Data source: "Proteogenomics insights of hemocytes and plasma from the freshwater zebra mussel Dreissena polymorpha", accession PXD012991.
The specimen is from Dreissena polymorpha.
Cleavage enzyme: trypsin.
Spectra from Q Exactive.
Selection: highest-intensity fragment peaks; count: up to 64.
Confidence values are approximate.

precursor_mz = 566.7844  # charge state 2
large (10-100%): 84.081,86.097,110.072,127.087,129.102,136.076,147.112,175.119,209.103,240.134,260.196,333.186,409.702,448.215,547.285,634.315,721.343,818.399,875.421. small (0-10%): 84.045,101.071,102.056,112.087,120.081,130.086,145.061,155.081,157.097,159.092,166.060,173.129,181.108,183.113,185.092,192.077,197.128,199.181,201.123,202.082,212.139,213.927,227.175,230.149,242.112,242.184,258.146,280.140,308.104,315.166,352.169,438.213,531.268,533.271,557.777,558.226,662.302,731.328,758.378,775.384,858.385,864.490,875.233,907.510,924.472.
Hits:
1. GSIGPSSVDSAR - 99%
Mods: none
Molecular formula: C45H77N15O19
Error: +2.0 ppm
Explained intensity: 62%
Protein's organism: Dreissena polymorpha
Observed mass: 1131.554 Da
Stretches of unproven order: G1-S2, S10-A11
Assigned peaks: 175.119 is y1 +R; 333.186 is y3 +SA; 448.215 is y4 +D; 547.285 is y5 +V; 634.315 is y6 +S; 721.343 is y7 +S; 818.399 is y8 +P; 409.702 is y8(2+); 875.421 is y9 +G; 438.213 is y9(2+); 145.061 is b2 +GS; 258.146 is b3 +I; 315.166 is b4 +G; 352.169 is y7-18(2+); 858.385 is y9-17; 240.134 is b3-18; 230.149 is a3; 557.777 is precursor-18(2+); 127.087 is int. GP-28; 155.081 is int. GP; 157.097 is int. PS-28; 173.129 is int. SI-28; 183.113 is int. SI-18; 185.092 is int. PS; 201.123 is int. SI; 242.112 is int. GPS; 86.097 is Imm-L/I; 112.087 is Imm-R-17